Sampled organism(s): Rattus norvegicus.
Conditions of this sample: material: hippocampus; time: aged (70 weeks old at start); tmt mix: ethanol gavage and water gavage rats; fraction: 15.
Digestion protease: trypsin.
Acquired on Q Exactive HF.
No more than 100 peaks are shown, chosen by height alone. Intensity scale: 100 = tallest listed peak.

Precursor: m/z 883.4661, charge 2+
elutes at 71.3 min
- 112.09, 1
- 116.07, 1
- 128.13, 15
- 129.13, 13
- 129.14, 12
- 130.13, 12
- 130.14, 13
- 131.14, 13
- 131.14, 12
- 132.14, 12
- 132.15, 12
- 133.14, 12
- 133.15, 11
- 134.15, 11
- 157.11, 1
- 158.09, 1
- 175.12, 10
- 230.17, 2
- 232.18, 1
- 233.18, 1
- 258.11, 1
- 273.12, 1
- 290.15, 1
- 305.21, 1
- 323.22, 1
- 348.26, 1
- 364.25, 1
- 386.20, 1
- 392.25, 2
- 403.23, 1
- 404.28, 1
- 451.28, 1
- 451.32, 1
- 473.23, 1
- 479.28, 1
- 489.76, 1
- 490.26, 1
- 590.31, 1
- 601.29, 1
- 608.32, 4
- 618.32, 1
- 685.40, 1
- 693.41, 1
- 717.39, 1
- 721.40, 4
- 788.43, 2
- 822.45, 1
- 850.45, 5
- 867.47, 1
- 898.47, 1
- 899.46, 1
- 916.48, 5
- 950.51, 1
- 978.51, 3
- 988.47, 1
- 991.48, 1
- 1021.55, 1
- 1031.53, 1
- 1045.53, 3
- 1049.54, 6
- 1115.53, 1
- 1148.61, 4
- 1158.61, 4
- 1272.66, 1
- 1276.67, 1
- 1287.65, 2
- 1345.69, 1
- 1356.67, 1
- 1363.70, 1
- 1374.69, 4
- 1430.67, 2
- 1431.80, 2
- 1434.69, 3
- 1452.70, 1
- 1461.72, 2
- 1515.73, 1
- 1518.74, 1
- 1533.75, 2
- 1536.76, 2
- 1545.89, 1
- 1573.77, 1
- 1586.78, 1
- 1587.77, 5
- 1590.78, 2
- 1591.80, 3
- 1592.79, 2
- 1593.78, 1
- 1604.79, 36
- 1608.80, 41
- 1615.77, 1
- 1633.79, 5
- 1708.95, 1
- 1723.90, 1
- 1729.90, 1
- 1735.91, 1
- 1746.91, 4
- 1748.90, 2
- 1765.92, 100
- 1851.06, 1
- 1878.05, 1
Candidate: (tmtpro)-SSEIEQAVQSLDR
P(correct): 0.99
Other possibilities: n/a
Formula: C67[13C]7H125N19[15N]2O28
Theoretical neutral mass: 1764.9178 Da
Mass error: -0.1 ppm
Bonds covered: 12 of 12
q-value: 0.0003
Protein match: Actin-related protein 2/3 complex subunit 5-like protein (Arpc5l, A1L108)
Taxon: Rattus norvegicus
Peak assignments: R-17 immonium at 112.09, reporter ion at 128.13, reporter ion at 129.13, reporter ion at 129.14, reporter ion at 130.13, reporter ion at 130.14, reporter ion at 131.14, reporter ion at 131.14, reporter ion at 132.14, reporter ion at 132.15, reporter ion at 133.14, reporter ion at 133.15, reporter ion at 134.15, y1-18 at 157.11, y1-17 at 158.09, y1 at 175.12, y2-17 at 273.12, y2 at 290.15, whole tag at 305.21, a1 at 364.25, y3-17 at 386.20, b1 at 392.25, y3 at 403.23, a2 at 451.28, y4-17 at 473.23, b2 at 479.28, y4 at 490.26, b3-18 at 590.31, y5-17 at 601.29, b3 at 608.32, y5 at 618.32, a4 at 693.41, y6 at 717.39, b4 at 721.40, y7 at 788.43, a5 at 822.45, b5 at 850.45, y8-18 at 898.47, y8-17 at 899.46, y8 at 916.48, a6 at 950.51, b6 at 978.51, a7 at 1021.55, b7-18 at 1031.53, y9 at 1045.53, b7 at 1049.54, b8 at 1148.61, y10 at 1158.61, b9 at 1276.67, y11 at 1287.65, b10-18 at 1345.69, y12-18 at 1356.67, b10 at 1363.70, y12 at 1374.69, p at 1765.92